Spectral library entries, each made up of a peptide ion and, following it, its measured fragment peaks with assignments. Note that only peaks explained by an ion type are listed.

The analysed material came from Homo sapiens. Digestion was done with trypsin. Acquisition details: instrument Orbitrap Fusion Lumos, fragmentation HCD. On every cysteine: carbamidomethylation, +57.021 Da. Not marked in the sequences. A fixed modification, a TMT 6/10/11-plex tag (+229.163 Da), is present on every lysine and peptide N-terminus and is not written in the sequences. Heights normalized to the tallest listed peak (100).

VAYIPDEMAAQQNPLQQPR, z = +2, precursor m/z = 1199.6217
x=1723.817 y=21 "y15 13C"
x=1722.808 y=12 "y15"
x=1511.732 y=11 "y13 13C"
x=1510.741 y=10 "y13"
x=1381.688 y=6 "y12"
x=980.528 y=5 "y8"
x=888.500 y=7 "b6"
x=738.424 y=10 "y6"
x=676.423 y=48 "b4"
x=648.427 y=12 "a4"
x=563.339 y=100 "b3"
x=535.343 y=20 "a3"
x=400.277 y=48 "b2"
x=400.224 y=6 "y3"
x=372.283 y=5 "a2"
x=329.239 y=29 "b1"
x=301.244 y=18 "a1"
x=272.169 y=8 "y2"
x=230.170 y=34 "whole tag"
Match confidence: 99%

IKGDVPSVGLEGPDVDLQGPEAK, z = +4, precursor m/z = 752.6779
x=1424.885 y=5 "b10"
x=1254.777 y=11 "b8"
x=1019.062 y=17 "b16++"
x=912.017 y=15 "b14++"
x=872.559 y=40 "b4"
x=858.490 y=9 "y6"
x=841.465 y=19 "y6-NH3"
x=840.472 y=5 "y6-H2O"
x=805.980 y=19 "b12++"
x=777.468 y=46 "b11++"
x=730.429 y=81 "y5"
x=712.946 y=39 "b10++"
x=712.425 y=7 "y5-H2O"
x=673.407 y=54 "y4"
x=656.406 y=100 "b9++"
x=627.895 y=27 "b8++"
x=618.890 y=13 "b8-H2O++"
x=583.305 y=5 "internal-PSVGLE"
x=578.361 y=42 "b7++"
x=576.356 y=23 "y3"
x=569.852 y=5 "b7-NH3++"
x=569.359 y=5 "b7-H2O++"
x=558.344 y=13 "y3-H2O"
x=534.845 y=9 "b6++"
x=486.318 y=27 "b5++"
x=447.313 y=46 "y2"
x=436.784 y=55 "b4++"
x=427.182 y=15 "internal-PDVD"
x=420.742 y=7 "y6-H2O++"
x=376.275 y=37 "y1"
x=369.175 y=5 "internal-GDVP"
x=343.256 y=5 "b1"
x=341.182 y=7 "internal-PSVG"
x=337.208 y=17 "y4++"
x=312.155 y=7 "internal-DVP"
x=284.124 y=4 "internal-EGP"
x=270.108 y=24 "internal-GPD"
x=266.113 y=6 "internal-EGP-H2O"
x=230.170 y=27 "whole tag"
x=227.102 y=7 "internal-PE"
x=213.087 y=19 "internal-PD"
x=199.108 y=5 "internal-PE-CO"
x=155.081 y=11 "internal-GP"
Match confidence: 99%

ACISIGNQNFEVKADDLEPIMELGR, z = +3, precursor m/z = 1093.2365
x=1463.715 y=16 "b11"
x=1358.654 y=28 "y12"
x=1353.193 y=31 "y22++ 13C"
x=1352.699 y=14 "y22++"
x=1309.682 y=14 "y21++ 13C"
x=1309.178 y=8 "y21++"
x=1287.616 y=18 "y11"
x=1280.668 y=9 "b19++"
x=1252.630 y=25 "y20++"
x=1232.132 y=41 "b18++"
x=1224.125 y=9 "y19++"
x=1187.607 y=12 "b9"
x=1172.595 y=47 "y10"
x=1167.614 y=22 "b17++"
x=1111.067 y=65 "b16++"
x=1103.084 y=11 "y17++"
x=1102.561 y=15 "b16-NH3++"
x=1087.563 y=63 "precursor-NH3+++"
x=1087.236 y=20 "precursor-H2O+++"
x=1073.566 y=15 "b8"
x=1057.568 y=83 "y9"
x=1053.554 y=41 "b15++"
x=1046.054 y=10 "y16++"
x=996.048 y=11 "b14++"
x=960.524 y=39 "b13++"
x=945.502 y=24 "b7"
x=944.487 y=13 "y8"
x=907.998 y=23 "y14++"
x=858.465 y=28 "y13++"
x=831.454 y=21 "b6"
x=815.444 y=100 "y7"
x=774.438 y=36 "b5"
x=756.424 y=16 "b5-H2O"
x=661.354 y=48 "b4"
x=605.308 y=12 "y5"
x=574.323 y=35 "b3"
x=546.326 y=17 "a3"
x=474.266 y=9 "y4"
x=461.237 y=43 "b2"
x=433.245 y=13 "a2"
x=345.225 y=28 "y3"
x=301.208 y=32 "b1"
x=273.212 y=14 "a1"
x=230.170 y=73 "whole tag"
x=211.142 y=8 "internal-PI"
x=183.149 y=12 "internal-PI-CO"
x=175.119 y=25 "y1"
x=120.081 y=10 "Imm-F"
Match confidence: 99%

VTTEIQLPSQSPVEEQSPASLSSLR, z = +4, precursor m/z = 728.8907
x=1586.798 y=3 "y15"
x=1499.770 y=13 "y14"
x=1303.647 y=9 "y12"
x=1174.602 y=12 "y11"
x=1045.562 y=12 "y10"
x=1028.537 y=3 "y10-NH3"
x=1014.602 y=33 "b7"
x=986.603 y=4 "a7"
x=949.976 y=6 "y18++"
x=917.505 y=32 "y9"
x=901.519 y=74 "b6"
x=899.493 y=4 "y9-H2O"
x=873.523 y=7 "a6"
x=830.473 y=71 "y8"
x=773.460 y=45 "b5"
x=745.465 y=4 "a5"
x=733.419 y=15 "y7"
x=670.303 y=5 "internal-PVEEQS"
x=662.383 y=23 "y6"
x=660.376 y=100 "b4"
x=632.380 y=7 "a4"
x=596.304 y=6 "internal-PSQSPV"
x=583.274 y=5 "internal-PVEEQ"
x=575.353 y=6 "y5"
x=531.333 y=10 "b3"
x=513.325 y=4 "b3-H2O"
x=462.267 y=14 "y4"
x=455.214 y=5 "internal-PVEE"
x=430.285 y=5 "b2"
x=415.740 y=11 "y8++"
x=413.205 y=4 "internal-SPVE"
x=400.182 y=15 "internal-PSQS"
x=375.234 y=3 "y3"
x=329.238 y=7 "b1"
x=326.171 y=7 "internal-PVE"
x=313.150 y=8 "internal-PSQ"
x=295.139 y=8 "internal-PSQ-H2O"
x=256.129 y=5 "internal-SPA"
x=242.149 y=7 "internal-IQ"
x=230.170 y=12 "whole tag"
x=216.097 y=5 "internal-SQ"
x=197.128 y=5 "internal-PV"
x=185.091 y=6 "internal-PS"
x=175.118 y=8 "y1"
x=169.133 y=8 "internal-PV-CO"
x=169.097 y=4 "internal-PA"
x=157.096 y=5 "internal-PS-CO"
x=141.102 y=4 "internal-PA-CO"
Match confidence: 99%

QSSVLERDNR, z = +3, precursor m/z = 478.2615
x=1058.512 y=11 "y9-NH3"
x=873.475 y=8 "b6"
x=785.388 y=26 "y6-NH3"
x=744.441 y=11 "b5"
x=672.304 y=21 "y5-NH3"
x=631.357 y=37 "b4"
x=629.830 y=10 "b9++"
x=613.355 y=5 "b4-H2O"
x=572.811 y=69 "b8++"
x=543.263 y=9 "y4-NH3"
x=538.277 y=9 "y9++"
x=532.293 y=44 "b3"
x=515.296 y=10 "b7++"
x=514.281 y=13 "b3-H2O"
x=472.591 y=13 "precursor-NH3+++"
x=445.259 y=14 "b2"
x=428.238 y=7 "b2-NH3"
x=427.243 y=5 "b2-H2O"
x=404.188 y=10 "y3"
x=387.163 y=5 "y3-NH3"
x=358.230 y=17 "b1"
x=289.162 y=100 "y2"
x=280.649 y=10 "y4++"
x=272.135 y=26 "y2-NH3"
x=230.170 y=48 "whole tag"
x=175.119 y=30 "y1"
x=112.087 y=6 "Imm-R-NH3"
Match confidence: 99%